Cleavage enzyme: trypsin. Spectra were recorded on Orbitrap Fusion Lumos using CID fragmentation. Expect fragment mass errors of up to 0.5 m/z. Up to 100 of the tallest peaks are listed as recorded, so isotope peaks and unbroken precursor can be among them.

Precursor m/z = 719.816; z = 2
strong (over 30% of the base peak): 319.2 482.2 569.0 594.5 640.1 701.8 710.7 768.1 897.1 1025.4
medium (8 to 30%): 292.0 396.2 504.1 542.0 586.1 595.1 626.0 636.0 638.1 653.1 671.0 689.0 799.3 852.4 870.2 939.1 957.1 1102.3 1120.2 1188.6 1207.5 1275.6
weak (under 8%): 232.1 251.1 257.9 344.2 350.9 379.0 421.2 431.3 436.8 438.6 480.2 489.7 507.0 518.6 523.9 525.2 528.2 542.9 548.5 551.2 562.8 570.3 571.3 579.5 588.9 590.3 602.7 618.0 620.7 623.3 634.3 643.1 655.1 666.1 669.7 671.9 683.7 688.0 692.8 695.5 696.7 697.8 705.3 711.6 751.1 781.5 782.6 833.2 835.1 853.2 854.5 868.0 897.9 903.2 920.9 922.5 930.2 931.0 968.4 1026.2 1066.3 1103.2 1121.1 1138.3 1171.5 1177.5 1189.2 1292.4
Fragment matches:
232.1  y2 +GR
319.2  y3 +S
482.2  y4 +Y
569.0  y5 +S
640.1  y6 +A
768.1  y7 +Q
897.1  y8 +E
1025.4  y9 +Q
1188.6  y10 +Y
594.5  y10^2
1275.6  y11 +S
638.1  y11^2
542.0  b4
671.0  b5 +E
799.3  b6 +Q
870.2  b7 +A
957.1  b8 +S
1120.2  b9 +Y
1207.5  b10 +S
504.1  y9-H2O^2
523.9  b4-H2O
653.1  b5-H2O
939.1  b8-H2O
1102.3  b9-H2O
1189.2  b10-H2O
643.1  a5
710.7  parent-H2O^2
542.9  b4+i
671.9  b5+i
1026.2  y9+i
1121.1  b9+i
Plausible peptides:
#1 YSYQEQASYSGR [confident, 99%]
Share of listed intensity explained: 67%
Bond coverage: 10 of 11
Neutral mass: 1437.617 Da